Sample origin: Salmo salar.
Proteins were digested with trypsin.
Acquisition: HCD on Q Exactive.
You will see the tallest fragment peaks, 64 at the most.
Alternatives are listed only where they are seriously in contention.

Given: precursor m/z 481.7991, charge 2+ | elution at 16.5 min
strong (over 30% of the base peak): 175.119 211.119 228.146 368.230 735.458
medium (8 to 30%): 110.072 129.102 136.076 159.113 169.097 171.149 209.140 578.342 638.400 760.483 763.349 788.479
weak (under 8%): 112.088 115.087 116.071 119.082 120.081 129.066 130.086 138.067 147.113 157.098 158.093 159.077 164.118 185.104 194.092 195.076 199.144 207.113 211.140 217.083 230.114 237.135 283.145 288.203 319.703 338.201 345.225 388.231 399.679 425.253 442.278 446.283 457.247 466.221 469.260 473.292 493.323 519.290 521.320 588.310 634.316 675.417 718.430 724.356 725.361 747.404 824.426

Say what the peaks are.
y1 +R 175.119; y2 +L 288.203; y4 +GP 442.278; y6 +PV 638.400; y6^2+ 319.703; y7 +P 735.458; y7^2+ 368.230; y8^2+ +R 446.283; b2 +AR 228.146; b5 +PPV 521.320; b6 +G 578.342; b7^2+ +P 338.201; b8 +L 788.479; y1-NH3 158.093; y4-NH3 425.253; y7-NH3 718.430; b2-NH3 211.119; a5 493.323; a8 760.483; int(VG-CO) 129.102; int(VG) 157.098; R-NH3 immonium 112.088

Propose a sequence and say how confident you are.
- ARPPVGPLR (99%)

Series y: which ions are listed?
y1, y2, y4, y6, y7 and y8.

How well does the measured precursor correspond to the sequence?
The m/z calculates to 481.7983, so the error is +1.6 ppm.

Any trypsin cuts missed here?
None.

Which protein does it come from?
Carboxylic ester hydrolase (ces3, A0A1S3KM69), residues 73 to 81 (shared; other genes: 1).